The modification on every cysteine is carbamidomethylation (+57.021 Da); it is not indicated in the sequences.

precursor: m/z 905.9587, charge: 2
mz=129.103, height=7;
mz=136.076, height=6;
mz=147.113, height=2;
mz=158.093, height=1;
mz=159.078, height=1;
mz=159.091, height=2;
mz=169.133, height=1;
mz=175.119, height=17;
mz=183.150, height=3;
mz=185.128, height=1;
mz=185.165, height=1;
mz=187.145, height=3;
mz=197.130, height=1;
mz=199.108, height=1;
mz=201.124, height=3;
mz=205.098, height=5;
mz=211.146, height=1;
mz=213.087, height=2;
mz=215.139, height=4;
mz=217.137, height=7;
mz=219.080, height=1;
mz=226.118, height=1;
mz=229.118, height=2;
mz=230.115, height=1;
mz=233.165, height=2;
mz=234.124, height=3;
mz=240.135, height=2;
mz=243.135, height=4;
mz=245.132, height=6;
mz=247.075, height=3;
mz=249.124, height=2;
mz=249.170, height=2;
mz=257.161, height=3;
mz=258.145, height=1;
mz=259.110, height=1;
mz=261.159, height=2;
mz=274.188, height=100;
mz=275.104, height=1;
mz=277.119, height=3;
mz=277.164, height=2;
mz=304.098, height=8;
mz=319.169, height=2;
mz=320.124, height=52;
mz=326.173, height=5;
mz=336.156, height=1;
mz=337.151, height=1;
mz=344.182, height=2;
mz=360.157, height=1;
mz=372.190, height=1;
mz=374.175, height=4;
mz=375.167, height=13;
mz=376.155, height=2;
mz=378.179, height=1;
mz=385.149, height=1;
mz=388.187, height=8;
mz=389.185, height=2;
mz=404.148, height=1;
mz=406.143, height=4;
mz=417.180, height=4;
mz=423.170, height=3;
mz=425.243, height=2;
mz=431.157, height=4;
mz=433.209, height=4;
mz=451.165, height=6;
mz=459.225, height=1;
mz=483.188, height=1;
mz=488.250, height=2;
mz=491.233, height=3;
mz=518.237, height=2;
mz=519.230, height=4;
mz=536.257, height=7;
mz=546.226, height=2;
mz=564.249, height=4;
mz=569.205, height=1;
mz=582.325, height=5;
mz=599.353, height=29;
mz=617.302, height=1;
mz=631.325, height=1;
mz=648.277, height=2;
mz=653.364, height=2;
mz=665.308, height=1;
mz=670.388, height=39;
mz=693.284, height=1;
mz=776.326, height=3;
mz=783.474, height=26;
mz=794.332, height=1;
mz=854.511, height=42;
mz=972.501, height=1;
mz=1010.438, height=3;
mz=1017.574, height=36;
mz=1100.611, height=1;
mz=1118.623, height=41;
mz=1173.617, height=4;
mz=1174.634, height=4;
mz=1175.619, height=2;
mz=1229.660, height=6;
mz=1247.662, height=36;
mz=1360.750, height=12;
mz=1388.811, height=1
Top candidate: FGDMLETYAIAPIDVR [99%]
Formula: C82H127N19O25S; Calculated monoisotopic mass: 1809.8971 Da; Intensity explained: 82%; Bond coverage: 12 of 15; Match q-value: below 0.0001; Protein match: NTR domain-containing protein (DPMN_172131, A0A9D4E2J1); Species: Dreissena polymorpha; Observed mass: 1809.903 Da
Assignments: 274.188 = y2 | 320.124 = b3 | 854.511 = y8 | 1118.623 = y10 | 670.388 = y6 | 1017.574 = y9 | 1247.662 = y11 | 599.353 = y5 | 783.474 = y7 | 175.119 = y1 | 1360.750 = y12 | 304.098 = internal GDM | 217.137 = internal ML-28 | 536.257 = a5 | 136.076 = Y immonium | 1229.660 = y11-18 | 245.132 = internal ML | 451.165 = b4 | 326.173 = internal PID | 205.098 = b2 | 582.325 = y5-17 | 215.139 = internal LE-28 | 374.175 = internal MLE | 417.180 = internal GDML | 243.135 = internal LE | 564.249 = b5 | 776.326 = b7-18 | 247.075 = internal DM | 1010.438 = b9-18 | 183.150 = internal PI-28 | 423.170 = a4 | 201.124 = internal ID-28 | 257.161 = y2-17 | 653.364 = y6-17 | 344.182 = internal LET | 229.118 = internal ID | 372.190 = y3-17 | 360.157 = internal DML | 1100.611 = y10-18 | 158.093 = y1-17 | 185.128 = internal AI | 336.156 = internal TYA | 794.332 = b7 | 219.080 = internal DM-28 | 211.146 = internal PI

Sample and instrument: The sample was obtained from Dreissena polymorpha. The protein sample was treated with trypsin for digestion. The peptides were measured on Q Exactive.